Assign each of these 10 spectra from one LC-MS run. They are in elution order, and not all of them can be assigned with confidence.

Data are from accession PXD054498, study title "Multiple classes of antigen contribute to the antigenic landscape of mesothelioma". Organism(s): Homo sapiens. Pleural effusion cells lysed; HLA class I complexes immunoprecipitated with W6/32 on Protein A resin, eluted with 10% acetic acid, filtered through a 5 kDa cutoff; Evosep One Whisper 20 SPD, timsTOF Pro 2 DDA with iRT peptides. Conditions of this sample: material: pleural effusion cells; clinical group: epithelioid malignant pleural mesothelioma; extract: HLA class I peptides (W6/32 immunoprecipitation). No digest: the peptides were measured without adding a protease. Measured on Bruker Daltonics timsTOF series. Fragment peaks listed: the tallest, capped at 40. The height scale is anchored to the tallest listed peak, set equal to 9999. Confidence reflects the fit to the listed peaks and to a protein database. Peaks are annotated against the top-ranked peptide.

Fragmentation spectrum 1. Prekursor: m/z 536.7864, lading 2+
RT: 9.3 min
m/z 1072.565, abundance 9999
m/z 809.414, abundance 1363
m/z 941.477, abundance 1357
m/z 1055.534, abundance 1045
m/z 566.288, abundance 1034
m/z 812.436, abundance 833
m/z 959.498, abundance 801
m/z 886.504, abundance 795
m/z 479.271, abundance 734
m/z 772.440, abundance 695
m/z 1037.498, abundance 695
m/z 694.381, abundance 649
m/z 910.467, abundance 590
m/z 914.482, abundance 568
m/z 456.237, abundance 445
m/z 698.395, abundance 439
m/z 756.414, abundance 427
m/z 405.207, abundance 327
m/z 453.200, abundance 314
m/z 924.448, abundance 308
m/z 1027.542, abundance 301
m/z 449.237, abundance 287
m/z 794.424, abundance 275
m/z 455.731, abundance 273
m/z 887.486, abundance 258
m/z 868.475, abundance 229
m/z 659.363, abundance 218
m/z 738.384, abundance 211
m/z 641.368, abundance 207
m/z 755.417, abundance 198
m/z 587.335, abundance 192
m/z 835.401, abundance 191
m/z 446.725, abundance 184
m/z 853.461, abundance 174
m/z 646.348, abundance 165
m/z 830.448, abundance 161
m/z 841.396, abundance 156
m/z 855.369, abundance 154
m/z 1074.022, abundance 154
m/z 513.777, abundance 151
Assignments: 659.363 y5, 772.440 y6 +L, 886.504 y7 +N, 479.271 y8(2+) +A, 698.395 b6, 812.436 b7 +N, 941.477 b8 +E, 641.368 y5-18, 755.417 y6-17, 868.475 y7-18, 794.424 b7-18, 924.448 b8-17, 1072.565 prec
Sequence: DANLRKNEL
Probability: 99%
Next best: none
Theoretical neutral mass: 1071.5673 Da
Bonds covered: 7 of 8
Order not shown by the fragments: R5-K6

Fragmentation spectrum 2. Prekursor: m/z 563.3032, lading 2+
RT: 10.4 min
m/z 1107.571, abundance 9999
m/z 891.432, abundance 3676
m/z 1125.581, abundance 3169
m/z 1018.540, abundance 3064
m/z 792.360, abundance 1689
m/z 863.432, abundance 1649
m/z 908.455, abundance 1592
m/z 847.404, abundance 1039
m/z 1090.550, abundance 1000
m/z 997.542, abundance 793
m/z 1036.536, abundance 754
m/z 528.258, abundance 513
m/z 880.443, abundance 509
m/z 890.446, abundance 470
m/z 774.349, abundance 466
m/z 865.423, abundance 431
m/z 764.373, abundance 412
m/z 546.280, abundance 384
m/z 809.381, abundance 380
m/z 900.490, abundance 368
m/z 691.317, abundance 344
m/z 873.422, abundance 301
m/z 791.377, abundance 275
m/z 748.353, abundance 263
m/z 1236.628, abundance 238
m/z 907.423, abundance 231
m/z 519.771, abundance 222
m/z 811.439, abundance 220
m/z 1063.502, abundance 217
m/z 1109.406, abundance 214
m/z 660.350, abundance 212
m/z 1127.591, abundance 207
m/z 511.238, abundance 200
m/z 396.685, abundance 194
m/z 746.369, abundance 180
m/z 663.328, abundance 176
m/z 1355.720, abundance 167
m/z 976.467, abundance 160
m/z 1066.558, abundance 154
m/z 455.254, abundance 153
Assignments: 900.490 y7, 997.542 y8 +P, 809.381 b6, 908.455 b7 +V, 1036.536 b8 +K, 528.258 b4-17, 691.317 b5-17, 791.377 b6-18, 792.360 b6-17, 396.685 b6-17(2+), 890.446 b7-18, 891.432 b7-17, 1018.540 b8-18, 1125.581 prec
Sequence: QPYRYTVKA
Probability: 98%
Next best: none
Theoretical neutral mass: 1124.5978 Da
Bonds covered: 5 of 8
Order not shown by the fragments: Y3-T6

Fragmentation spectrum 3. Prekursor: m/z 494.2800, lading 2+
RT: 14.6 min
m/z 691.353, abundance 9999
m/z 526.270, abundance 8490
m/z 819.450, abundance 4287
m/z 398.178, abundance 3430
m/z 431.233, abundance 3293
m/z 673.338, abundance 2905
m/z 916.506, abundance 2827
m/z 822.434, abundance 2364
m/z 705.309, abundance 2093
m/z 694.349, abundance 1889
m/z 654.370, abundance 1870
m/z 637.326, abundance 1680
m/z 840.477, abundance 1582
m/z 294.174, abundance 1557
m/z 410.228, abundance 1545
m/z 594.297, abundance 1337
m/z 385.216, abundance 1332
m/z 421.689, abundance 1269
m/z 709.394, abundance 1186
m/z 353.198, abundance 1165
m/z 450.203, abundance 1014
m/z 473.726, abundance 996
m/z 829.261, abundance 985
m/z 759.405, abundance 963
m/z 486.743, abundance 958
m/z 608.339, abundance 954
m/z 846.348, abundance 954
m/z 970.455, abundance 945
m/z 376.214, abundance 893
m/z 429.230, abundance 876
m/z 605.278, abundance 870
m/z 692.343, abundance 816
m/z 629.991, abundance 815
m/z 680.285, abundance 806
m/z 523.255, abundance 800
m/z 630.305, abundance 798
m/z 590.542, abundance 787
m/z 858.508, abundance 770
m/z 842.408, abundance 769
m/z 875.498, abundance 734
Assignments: 294.174 y2 +KF, 431.233 y3 +H, 594.297 y4 +Y, 691.353 y5 +P, 819.450 y6 +K, 410.228 y6(2+), 916.506 y7 +P, 694.349 b6, 822.434 b7 +K, 398.178 internal PYH, 526.270 internal KPYH
Sequence: APKPYHKF
Probability: 90%
Next best: none
Theoretical neutral mass: 986.5338 Da
Bonds covered: 7 of 7
Order not shown by the fragments: none

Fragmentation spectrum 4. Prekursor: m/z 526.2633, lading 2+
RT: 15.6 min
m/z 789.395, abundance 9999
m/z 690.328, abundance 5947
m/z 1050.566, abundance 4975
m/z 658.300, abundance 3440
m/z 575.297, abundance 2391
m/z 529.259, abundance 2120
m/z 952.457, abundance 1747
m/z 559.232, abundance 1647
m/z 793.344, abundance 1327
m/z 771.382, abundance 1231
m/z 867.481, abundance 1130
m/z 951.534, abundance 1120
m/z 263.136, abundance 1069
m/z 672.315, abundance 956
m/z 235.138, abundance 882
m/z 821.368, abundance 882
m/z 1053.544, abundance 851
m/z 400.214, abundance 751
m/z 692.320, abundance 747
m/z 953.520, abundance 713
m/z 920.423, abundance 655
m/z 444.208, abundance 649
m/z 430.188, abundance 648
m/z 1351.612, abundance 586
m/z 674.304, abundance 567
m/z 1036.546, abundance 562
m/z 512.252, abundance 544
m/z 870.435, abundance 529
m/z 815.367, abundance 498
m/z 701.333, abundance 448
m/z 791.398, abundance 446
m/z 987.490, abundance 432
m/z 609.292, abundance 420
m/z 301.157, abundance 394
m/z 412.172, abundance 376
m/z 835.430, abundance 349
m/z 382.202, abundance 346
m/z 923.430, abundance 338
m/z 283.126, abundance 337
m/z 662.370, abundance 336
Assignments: 575.297 y5, 690.328 y6 +D, 789.395 y7 +V, 952.457 y8 +Y, 263.136 b2 +VY, 662.370 b6, 791.398 b7 +E, 920.423 b8 +E, 672.315 y6-18, 771.382 y7-18, 235.138 a2, 400.214 internal VDGK, 430.188 internal DGKE, 444.208 internal GKEE
Sequence: VYVDGKEEI
Probability: 99%
Next best: none
Theoretical neutral mass: 1050.5233 Da
Bonds covered: 7 of 8
Order not shown by the fragments: G5-K6

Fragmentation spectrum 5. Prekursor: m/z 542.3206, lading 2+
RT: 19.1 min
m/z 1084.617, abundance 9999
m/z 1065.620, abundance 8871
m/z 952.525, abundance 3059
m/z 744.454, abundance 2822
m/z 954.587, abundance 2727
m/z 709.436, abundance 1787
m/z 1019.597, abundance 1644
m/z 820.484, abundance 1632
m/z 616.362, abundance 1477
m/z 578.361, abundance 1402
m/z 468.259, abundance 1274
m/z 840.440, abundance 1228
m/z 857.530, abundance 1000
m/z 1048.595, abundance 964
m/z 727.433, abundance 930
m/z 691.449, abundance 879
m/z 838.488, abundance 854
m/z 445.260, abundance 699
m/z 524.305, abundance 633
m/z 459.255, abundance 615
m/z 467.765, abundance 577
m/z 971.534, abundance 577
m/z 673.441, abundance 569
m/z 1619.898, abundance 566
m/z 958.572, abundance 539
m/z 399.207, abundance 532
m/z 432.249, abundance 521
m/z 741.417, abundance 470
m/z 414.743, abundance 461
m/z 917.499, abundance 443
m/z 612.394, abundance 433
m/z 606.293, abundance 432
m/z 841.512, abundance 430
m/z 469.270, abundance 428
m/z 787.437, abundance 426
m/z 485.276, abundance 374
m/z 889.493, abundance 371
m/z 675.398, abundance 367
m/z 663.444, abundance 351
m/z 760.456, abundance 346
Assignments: 616.362 y5, 744.454 y6 +K, 857.530 y7 +L, 954.587 y8 +P, 709.436 b6, 838.488 b7 +E, 952.525 b8 +N, 727.433 y6-17, 469.270 y8-17(2+), 578.361 b5-18, 691.449 b6-18, 820.484 b7-18, 467.765 b8-18(2+), 468.259 b8-17(2+)
Sequence: EPLKKLENL
Probability: 99%
Next best: none
Theoretical neutral mass: 1082.6336 Da
Bonds covered: 7 of 8
Order not shown by the fragments: K5-L6

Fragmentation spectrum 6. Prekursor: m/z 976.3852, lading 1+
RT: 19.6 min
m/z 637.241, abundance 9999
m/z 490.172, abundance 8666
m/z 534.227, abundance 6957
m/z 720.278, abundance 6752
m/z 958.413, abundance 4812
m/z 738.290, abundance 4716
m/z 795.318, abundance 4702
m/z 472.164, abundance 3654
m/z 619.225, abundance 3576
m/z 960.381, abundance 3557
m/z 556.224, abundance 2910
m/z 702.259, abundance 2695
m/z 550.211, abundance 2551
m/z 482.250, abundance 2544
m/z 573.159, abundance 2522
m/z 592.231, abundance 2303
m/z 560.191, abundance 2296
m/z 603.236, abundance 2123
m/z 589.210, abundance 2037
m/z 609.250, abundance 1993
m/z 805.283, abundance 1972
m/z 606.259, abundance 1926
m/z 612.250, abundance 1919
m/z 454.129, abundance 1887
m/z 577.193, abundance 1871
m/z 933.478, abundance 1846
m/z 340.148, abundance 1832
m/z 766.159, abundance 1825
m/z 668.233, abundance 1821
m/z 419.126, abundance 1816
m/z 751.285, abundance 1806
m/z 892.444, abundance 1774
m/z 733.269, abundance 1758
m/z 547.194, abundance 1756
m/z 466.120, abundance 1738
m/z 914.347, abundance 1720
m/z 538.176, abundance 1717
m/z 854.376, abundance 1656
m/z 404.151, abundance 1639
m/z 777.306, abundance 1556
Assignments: 340.148 y3 +TGY, 490.172 b5, 637.241 b6 +F, 738.290 b7 +T, 795.318 b8 +G, 472.164 b5-18, 619.225 b6-18, 720.278 b7-18, 777.306 b8-18, 609.250 a6
Sequence: STDADFTGY
Probability: 95%
Next best: none
Theoretical neutral mass: 975.3822 Da
Bonds covered: 4 of 8
Order not shown by the fragments: S1-D5

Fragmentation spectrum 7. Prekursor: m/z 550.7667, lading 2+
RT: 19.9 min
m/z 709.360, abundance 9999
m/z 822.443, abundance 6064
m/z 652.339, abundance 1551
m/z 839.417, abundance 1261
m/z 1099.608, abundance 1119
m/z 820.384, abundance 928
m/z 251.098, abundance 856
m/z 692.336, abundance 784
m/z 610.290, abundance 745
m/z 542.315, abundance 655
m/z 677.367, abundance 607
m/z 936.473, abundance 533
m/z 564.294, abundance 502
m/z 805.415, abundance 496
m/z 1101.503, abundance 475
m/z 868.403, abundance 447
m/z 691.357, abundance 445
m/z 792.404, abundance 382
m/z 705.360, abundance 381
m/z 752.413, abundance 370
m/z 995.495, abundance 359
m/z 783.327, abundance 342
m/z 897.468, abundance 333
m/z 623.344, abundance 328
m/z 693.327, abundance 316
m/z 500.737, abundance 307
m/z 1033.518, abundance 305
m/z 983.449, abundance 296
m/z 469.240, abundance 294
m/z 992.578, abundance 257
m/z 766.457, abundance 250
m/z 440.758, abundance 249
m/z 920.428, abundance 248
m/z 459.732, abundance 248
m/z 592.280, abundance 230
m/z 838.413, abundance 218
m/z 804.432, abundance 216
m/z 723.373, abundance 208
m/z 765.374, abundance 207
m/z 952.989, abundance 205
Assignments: 652.339 y5, 709.360 y6 +G, 822.443 y7 +L, 692.336 b6, 820.384 b7 +Q, 983.449 b8 +Y, 691.357 y6-18, 804.432 y7-18, 805.415 y7-17, 251.098 a2, 792.404 a7
Sequence: DYLGSRQYV
Probability: 99%
Next best: none
Theoretical neutral mass: 1099.5298 Da
Bonds covered: 6 of 8
Order not shown by the fragments: D1-Y2, S5-R6

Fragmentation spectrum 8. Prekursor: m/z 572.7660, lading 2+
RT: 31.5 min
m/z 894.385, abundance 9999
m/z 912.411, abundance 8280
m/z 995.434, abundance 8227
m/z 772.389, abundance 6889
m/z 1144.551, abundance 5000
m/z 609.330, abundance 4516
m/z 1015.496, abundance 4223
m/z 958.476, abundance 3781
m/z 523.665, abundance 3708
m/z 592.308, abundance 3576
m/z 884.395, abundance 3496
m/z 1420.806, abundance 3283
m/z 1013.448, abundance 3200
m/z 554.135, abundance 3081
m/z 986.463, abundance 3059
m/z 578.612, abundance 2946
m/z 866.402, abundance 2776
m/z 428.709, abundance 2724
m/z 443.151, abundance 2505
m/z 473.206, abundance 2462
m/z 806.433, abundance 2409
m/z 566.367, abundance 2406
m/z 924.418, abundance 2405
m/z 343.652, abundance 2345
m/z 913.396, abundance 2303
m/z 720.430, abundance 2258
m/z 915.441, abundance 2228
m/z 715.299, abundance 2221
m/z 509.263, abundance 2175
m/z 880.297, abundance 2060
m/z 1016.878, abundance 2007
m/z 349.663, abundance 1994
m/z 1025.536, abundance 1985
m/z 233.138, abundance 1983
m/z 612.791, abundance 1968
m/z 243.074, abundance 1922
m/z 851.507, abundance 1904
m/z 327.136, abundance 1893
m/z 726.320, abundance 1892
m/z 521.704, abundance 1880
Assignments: 609.330 y5, 772.389 y6 +Y, 958.476 y7 +W, 1015.496 y8 +G, 912.411 b7, 1013.448 b8 +T, 592.308 y5-17, 894.385 b7-18, 995.434 b8-18, 884.395 a7, 1144.551 prec
Sequence: EGWYRGYTL
Probability: 98%
Next best: none
Theoretical neutral mass: 1143.5349 Da
Bonds covered: 6 of 8
Order not shown by the fragments: R5-Y7

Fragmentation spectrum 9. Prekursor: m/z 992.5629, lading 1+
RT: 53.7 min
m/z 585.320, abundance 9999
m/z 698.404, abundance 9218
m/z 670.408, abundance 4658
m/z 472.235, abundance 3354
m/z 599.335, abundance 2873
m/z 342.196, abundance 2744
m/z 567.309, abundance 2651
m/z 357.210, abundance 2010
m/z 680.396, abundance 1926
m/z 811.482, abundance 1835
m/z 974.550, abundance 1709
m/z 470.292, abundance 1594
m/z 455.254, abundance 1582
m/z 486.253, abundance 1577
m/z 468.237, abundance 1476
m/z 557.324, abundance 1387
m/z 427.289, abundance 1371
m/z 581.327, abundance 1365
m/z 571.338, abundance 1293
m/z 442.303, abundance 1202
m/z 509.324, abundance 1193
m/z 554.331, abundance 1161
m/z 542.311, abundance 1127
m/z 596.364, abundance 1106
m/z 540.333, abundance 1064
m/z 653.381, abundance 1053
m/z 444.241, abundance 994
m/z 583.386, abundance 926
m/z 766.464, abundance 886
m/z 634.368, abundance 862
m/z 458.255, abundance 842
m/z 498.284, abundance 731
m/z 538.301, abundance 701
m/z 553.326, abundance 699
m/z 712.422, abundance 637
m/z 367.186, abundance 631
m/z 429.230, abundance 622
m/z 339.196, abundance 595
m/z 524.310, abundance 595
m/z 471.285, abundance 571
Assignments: 342.196 b3 +LLD, 542.311 b5 +IS, 599.335 b6 +G, 698.404 b7 +V, 811.482 b8 +L, 524.310 b5-18, 581.327 b6-18, 680.396 b7-18, 571.338 a6, 670.408 a7, 974.550 prec-18, 357.210 internal ISGV, 429.230 internal LDIS
Sequence: LLDISGVLY
Probability: 95%
Next best: none
Theoretical neutral mass: 991.5590 Da
Bonds covered: 5 of 8
Order not shown by the fragments: L1-D3, I4-S5

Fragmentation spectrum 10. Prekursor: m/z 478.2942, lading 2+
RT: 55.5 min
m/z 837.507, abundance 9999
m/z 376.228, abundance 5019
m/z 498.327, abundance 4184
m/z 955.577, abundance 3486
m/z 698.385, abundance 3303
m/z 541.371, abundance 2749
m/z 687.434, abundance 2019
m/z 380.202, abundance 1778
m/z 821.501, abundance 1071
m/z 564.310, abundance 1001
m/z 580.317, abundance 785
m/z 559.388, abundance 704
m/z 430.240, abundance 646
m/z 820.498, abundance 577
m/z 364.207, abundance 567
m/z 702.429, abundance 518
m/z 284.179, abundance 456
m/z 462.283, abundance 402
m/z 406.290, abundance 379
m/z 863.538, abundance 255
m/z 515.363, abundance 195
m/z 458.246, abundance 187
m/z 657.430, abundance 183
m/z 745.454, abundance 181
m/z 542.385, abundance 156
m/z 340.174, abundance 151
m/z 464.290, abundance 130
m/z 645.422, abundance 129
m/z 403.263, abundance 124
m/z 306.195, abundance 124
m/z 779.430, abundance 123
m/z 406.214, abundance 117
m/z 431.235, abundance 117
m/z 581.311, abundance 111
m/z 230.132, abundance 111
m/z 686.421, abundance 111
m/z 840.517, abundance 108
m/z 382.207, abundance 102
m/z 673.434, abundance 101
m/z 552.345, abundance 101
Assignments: no assignments
Sequence: none found